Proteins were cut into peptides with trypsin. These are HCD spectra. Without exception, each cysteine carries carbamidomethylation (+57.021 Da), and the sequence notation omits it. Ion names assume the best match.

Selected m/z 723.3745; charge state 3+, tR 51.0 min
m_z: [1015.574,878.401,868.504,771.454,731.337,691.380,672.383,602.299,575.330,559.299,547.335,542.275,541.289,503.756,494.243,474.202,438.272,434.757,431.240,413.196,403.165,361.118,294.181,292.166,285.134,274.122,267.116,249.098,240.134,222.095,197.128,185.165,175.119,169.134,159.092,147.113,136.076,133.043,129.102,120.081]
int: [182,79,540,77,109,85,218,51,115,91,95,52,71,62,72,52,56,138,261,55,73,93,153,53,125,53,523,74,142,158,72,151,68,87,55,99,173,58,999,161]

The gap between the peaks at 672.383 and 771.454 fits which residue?
Difference 99.071, in line with valine (V) (residue mass 99.068).

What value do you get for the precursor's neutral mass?
Result 2167.102 Da; calc: (m/z − 1.00728) × 3.

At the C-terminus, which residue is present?
K, lysine.

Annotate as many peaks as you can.
147.11 is y1, 294.18 is y2, 431.24 is y3, 559.30 is y4, 672.38 is y5, 771.45 is y6, 868.50 is y7, 434.76 is y7++, 1015.57 is y8, 494.24 is b4, 129.10 is y1-H2O, 541.29 is y4-H2O, 542.28 is y4-NH3, 267.12 is a2, 169.13 is int(PV-CO), 197.13 is int(PV), 274.12 is int(CL), 285.13 is int(HF), 292.17 is int(YK), 361.12 is int(AEC), 403.17 is int(ECL), 413.20 is int(QHF), 438.27 is int(PVIQ), 474.20 is int(AECL), 575.33 is int(PVIQH), 120.08 is imm(F), 133.04 is imm(C(cam)), 136.08 is imm(Y)

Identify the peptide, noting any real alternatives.
MYKAECLEKFPVIQHFK - 0.99

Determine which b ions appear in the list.
b4.

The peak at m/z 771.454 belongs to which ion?
Assignment for m/z 771.454: y6, i.e. the last 6 residues (VIQHFK), charge 1+.

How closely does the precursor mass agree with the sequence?
Computed m/z 723.3726, giving +2.7 ppm error.

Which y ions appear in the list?
y1, y2, y3, y4, y5, y6, y7 and y8.